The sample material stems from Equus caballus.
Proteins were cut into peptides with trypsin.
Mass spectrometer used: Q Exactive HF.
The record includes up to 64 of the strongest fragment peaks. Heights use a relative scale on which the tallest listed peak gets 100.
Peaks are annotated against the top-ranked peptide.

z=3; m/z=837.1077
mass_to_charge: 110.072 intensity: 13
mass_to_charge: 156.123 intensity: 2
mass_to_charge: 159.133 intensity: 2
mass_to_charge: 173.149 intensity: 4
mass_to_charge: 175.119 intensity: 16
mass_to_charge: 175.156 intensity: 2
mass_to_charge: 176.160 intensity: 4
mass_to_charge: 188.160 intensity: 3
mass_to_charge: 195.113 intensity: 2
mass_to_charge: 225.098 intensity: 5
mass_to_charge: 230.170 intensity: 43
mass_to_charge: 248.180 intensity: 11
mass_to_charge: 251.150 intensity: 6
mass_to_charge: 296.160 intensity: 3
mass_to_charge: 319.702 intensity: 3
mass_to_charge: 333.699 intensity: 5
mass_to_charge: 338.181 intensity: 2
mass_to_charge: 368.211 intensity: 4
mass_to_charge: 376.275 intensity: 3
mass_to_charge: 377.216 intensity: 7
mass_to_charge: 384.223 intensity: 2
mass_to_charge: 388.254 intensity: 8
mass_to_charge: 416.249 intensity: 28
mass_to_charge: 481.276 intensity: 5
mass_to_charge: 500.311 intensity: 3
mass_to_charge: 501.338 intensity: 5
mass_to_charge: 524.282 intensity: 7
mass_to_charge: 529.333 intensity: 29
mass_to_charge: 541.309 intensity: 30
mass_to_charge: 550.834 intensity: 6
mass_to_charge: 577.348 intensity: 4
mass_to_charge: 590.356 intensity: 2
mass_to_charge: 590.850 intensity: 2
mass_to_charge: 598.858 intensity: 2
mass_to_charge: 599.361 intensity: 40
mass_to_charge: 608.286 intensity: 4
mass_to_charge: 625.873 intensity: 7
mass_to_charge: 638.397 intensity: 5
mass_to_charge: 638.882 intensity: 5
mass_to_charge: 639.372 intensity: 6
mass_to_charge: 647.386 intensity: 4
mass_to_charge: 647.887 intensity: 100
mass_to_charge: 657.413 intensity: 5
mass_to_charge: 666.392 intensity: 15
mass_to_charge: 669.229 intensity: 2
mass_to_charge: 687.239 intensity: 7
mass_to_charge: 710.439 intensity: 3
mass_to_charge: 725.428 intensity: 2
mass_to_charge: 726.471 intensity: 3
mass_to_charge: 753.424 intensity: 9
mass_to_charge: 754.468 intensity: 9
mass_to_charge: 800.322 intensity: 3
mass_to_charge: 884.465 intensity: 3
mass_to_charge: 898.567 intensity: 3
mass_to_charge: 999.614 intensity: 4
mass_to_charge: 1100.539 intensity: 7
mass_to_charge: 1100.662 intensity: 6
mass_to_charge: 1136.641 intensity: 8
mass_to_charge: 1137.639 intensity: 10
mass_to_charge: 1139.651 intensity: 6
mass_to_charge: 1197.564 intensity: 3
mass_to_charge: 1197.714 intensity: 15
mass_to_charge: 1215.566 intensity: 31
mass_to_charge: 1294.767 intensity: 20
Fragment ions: 110.072: immonium H | 175.119: y1 | 195.113: int. PP | 225.098: int. HS | 230.170: cleaved tag | 251.150: int. LH | 296.160: int. PPT | 333.699: b3^2+ | 338.181: int. LHS | 368.211: b4-H2O^2+ | 377.216: b4^2+ | 388.254: a1 | 416.249: b1 | 500.311: y7^2+ | 501.338: a2 | 524.282: y5-NH3 | 529.333: b2 | 541.309: y5 | 550.834: y8^2+ | 590.356: y9-H2O^2+ | 590.850: y9-NH3^2+ | 599.361: y9^2+ | 608.286: b8^2+ | 638.397: a3 | 638.882: y10-H2O^2+ | 639.372: y10-NH3^2+ | 647.887: y10^2+ | 657.413: int. PTTK(tmt) | 666.392: b3 | 725.428: a4 | 753.424: b4 | 754.468: int. PPTTK(tmt) | 884.465: b5 | 898.567: y6 | 999.614: y7 | 1100.539: b7 | 1100.662: y8 | 1197.564: b8-H2O | 1197.714: y9 | 1215.566: b8 | 1294.767: y10
Top candidate: (tmt)-WLHSMTDDPPTTK(tmt)PPTAR - 99%
Chemical formula: C106[13C]8H179N27[15N]2O32S; Calculated mass: 2508.3201 Da; Mass error: -7.5 ppm; Matched intensity: 84%; Cleavages seen: 13 of 17; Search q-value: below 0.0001; Protein: NADH dehydrogenase [ubiquinone] 1 alpha subcomplex subunit 12 (NDUFA12, F6UTA5); Residues: 89-106; Neutral mass: 2508.301 Da; Residues whose order the peaks leave open: T6-D7, P14-A17